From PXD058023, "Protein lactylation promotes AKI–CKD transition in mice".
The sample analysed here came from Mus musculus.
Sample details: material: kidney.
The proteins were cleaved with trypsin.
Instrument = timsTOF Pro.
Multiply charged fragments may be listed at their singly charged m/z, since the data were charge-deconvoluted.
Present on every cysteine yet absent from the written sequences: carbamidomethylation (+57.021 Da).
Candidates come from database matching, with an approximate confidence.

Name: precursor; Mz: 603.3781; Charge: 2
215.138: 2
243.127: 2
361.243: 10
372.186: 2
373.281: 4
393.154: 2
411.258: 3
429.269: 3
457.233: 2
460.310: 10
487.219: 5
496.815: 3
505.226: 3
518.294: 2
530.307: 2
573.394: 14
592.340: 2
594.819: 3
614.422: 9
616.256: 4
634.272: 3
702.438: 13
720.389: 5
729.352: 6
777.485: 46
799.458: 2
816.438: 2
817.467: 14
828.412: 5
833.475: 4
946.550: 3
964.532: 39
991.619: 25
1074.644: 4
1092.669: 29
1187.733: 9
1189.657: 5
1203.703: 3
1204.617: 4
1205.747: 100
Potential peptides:
1. ITK(hib)YQLLLK, very likely, 90%
Modifications: hydroxyisobutyrylation on K3
Formula: C58H100N12O15
Calculated monoisotopic mass: 1204.7431 Da
Mass error: -1.2 ppm
Explained intensity: 59%
Bond coverage: 7 of 8
Stretches of unproven order: L8-K9
Annotation: 1205.75: precursor; 777.49: y6; 1092.67: y8; 991.62: y7; 614.42: y5; 720.39: b5; 373.28: y3; 1074.64: y8-H2O; 833.48: b6; 429.27: b3; 946.55: b7; 411.26: b3-H2O; 518.29: int. YQLL; 592.34: b4; 816.44: b6-NH3; 215.14: b2